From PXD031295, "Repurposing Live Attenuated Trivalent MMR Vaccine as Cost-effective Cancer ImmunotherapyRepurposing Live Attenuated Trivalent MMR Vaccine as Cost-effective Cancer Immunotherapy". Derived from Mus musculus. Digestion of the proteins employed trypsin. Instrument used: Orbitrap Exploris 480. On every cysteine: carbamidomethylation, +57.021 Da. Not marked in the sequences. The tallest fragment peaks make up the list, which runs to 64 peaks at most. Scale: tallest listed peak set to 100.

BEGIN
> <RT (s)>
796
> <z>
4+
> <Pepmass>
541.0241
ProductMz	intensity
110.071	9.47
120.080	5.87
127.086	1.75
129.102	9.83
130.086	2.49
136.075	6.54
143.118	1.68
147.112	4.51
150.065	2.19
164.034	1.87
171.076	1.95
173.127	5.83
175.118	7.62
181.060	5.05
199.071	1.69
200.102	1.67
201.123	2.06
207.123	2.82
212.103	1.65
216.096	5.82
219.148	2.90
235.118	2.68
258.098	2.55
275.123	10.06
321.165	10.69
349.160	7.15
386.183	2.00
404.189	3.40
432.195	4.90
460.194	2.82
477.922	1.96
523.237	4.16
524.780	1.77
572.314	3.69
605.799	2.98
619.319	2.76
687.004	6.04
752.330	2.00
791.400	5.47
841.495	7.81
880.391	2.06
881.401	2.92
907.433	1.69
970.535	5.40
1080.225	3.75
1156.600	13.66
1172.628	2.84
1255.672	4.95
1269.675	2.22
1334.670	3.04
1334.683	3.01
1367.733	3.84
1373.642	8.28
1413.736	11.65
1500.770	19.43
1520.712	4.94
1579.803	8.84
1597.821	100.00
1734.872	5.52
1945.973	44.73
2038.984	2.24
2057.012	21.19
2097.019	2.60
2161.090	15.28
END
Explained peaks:
1597.82  y15
1945.97  y19
2057.01  y20-NH3
1500.77  y14
1156.60  y10
1413.74  y13
110.07  immonium H
1579.80  y15-H2O
841.50  y7
175.12  y1
349.16  int(GGPH)
173.13  int(TV-CO)
216.10  b2
1734.87  y16
970.54  y8
1255.67  y11
523.24  b12-NH3(2+)
572.31  y5
207.12  int(PH-CO)
235.12  int(PH)
201.12  int(TV)
199.07  b2-NH3
212.10  int(GGP)
Candidate sequences:
#1 SQGGPHPSGTVGEEIRPSVNR [very strong]
Mods: none
Calculated mass: 2160.0672 Da
Mass error: +0.0 ppm
Explained intensity: 64%
Backbone bonds with an ion: 11 of 20
From protein: GRB2-related adaptor protein 2 (Grap2, O89100)
Position in protein: 163-183
Organism: Mus musculus
Measured neutral mass: 2160.067 Da
Order not fixed by the main ion series: S1-Q2, G3-P5, G9-T10, G12-E13, I15-R16, P17-N20